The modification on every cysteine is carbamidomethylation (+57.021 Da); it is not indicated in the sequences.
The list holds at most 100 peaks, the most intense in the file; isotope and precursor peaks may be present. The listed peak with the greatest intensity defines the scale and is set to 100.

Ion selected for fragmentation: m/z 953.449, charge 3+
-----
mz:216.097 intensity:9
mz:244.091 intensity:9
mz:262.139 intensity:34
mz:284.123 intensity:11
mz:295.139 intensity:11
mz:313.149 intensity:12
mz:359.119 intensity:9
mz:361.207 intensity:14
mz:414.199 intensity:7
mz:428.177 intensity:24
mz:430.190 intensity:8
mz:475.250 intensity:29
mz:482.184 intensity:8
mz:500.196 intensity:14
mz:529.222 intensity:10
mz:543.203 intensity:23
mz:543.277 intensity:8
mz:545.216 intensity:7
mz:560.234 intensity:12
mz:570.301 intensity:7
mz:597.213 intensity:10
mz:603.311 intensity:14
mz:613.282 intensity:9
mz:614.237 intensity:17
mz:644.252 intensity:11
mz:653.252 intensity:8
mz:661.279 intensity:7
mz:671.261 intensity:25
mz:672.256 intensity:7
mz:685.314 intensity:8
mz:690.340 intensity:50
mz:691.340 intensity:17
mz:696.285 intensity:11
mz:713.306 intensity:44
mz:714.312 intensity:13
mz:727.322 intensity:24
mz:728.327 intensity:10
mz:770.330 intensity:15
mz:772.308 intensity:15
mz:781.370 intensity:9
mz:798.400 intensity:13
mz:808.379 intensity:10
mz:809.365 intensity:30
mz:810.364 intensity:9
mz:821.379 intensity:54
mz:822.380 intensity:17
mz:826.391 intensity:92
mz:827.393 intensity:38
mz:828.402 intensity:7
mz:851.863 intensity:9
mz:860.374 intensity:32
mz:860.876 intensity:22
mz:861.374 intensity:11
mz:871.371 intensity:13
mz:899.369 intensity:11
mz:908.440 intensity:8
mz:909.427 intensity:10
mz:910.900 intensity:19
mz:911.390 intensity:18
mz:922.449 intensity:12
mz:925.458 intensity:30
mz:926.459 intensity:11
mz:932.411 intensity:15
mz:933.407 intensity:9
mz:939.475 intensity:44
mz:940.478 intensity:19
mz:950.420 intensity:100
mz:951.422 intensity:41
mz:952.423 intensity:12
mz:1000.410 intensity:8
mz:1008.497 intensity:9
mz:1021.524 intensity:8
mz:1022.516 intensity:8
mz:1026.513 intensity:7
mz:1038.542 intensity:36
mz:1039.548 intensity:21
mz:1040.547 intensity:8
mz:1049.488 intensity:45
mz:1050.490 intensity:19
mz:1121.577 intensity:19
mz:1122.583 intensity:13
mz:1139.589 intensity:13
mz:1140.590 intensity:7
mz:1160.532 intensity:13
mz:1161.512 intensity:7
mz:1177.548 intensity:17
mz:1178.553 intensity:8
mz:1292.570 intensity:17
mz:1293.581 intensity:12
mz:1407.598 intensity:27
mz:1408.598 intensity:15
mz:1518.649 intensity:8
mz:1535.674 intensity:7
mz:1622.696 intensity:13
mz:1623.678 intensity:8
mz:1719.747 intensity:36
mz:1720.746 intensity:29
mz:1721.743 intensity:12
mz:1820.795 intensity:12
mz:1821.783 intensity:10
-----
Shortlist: {"LPADSENVLVTPSQDDQVEMSQNVDK": "almost certain"}
Mods: none; Molecular formula: C118H192N32O48S; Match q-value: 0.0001; Neutral mass: 2857.325 Da; Residues the ladder does not order: L1-E6, S13-Q14, D25-K26
Marked peaks:
216.097,SQ internal
244.091,EN internal
262.139,y2
284.123,PAD internal
295.139,PSQ-H2O internal
313.149,PSQ internal
359.119,QDD internal
361.207,y3
414.199,TPSQ internal
428.177,PSQD internal
430.190,SENV internal
475.250,y4
500.196,PADSE internal
543.203,PSQDD internal
603.311,y5
613.282,b6
614.237,PADSEN internal
671.261,PSQDDQ internal
690.340,y6
691.340,y6 M+1
727.322,b7
728.327,b7 M+1
798.400,a8
808.379,b8-H2O
809.365,b8-NH3
810.364,b8-NH3 M+1
821.379,y7
822.380,y7 M+1
826.391,b8
827.393,b8 M+1
828.402,b8 M+2
851.863,y15-NH3++
860.374,y15++
860.876,y15++ M+1
861.374,y15++ M+2
910.900,y16++
922.449,b9-NH3
932.411,y8-H2O
933.407,y8-H2O M+1
939.475,b9
940.478,b9 M+1
950.420,y8
951.422,y8 M+1
952.423,y8 M+2
1021.524,b10-NH3
1038.542,b10
1039.548,b10 M+1
1040.547,b10 M+2
1049.488,y9
1050.490,y9 M+1
1121.577,b11-H2O
1122.583,b11-H2O M+1
1139.589,b11
1140.590,b11 M+1
1177.548,y10
1178.553,y10 M+1
1292.570,y11
1293.581,y11 M+1
1407.598,y12
1408.598,y12 M+1
1622.696,y14
1719.747,y15
1720.746,y15 M+1
1721.743,y15 M+2
1820.795,y16

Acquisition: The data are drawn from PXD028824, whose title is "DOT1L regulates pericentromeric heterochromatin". Taxon: Mus musculus. Sample conditions: material: embryonic stem cells. Cleavage enzyme: trypsin. The peptides were measured on Q Exactive Plus.